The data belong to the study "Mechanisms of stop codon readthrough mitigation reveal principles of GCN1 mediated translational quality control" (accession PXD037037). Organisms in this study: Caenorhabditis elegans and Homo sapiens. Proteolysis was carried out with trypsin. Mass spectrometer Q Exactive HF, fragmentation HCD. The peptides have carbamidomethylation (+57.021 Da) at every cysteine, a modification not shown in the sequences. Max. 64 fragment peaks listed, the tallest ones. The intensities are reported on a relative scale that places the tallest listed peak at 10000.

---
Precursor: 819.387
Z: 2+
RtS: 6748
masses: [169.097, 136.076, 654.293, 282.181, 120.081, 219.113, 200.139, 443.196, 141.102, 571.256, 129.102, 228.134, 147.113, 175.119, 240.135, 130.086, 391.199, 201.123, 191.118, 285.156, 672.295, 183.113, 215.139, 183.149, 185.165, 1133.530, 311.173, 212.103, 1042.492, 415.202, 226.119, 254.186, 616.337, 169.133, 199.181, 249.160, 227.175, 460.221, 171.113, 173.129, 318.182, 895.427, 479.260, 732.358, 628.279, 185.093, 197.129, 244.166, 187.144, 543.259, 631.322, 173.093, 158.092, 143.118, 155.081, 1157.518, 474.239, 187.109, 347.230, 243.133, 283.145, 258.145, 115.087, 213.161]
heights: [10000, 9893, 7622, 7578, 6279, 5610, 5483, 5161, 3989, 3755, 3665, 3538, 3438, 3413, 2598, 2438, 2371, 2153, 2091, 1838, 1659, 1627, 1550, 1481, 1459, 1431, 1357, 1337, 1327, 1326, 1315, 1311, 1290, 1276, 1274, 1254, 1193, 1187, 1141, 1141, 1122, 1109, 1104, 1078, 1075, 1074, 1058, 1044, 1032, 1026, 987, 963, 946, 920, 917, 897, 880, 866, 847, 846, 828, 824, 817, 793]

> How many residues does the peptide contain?
13 residues long.

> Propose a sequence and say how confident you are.
FAVYDFYTNQNQK [99%]

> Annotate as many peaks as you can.
Imm-F 120.081
y_1-H2O 129.102
y_1-NH3 130.086
Imm-Y 136.076
y_1 147.113
a_2 191.118
b_2 219.113
y_2-NH3 258.145
b_3 318.182
y_5 631.322
y_6 732.358
y_7 895.427
y_8 1042.492
y_9 1157.518

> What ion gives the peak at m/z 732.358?
The peak at m/z 732.358 is the ion y_6, which here means the last 6 residues (TNQNQK), charge 1+.

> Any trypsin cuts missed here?
No.

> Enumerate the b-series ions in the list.
b2 and b3.